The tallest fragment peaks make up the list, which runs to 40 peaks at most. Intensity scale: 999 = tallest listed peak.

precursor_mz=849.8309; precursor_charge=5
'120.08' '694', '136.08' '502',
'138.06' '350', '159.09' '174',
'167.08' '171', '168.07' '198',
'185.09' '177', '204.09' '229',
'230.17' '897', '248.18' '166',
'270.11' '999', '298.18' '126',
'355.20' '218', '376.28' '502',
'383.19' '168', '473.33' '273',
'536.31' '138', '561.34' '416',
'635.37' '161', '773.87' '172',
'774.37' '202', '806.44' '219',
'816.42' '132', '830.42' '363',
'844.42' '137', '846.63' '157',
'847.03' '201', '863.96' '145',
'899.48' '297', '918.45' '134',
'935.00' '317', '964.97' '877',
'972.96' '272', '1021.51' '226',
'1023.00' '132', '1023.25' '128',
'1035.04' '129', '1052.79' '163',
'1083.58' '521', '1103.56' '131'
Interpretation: not identified

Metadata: Species of origin: Canis lupus familiaris. Conditions of this sample: material: blood plasma. Proteins were cut into peptides with trypsin. Instrument | Q Exactive Plus.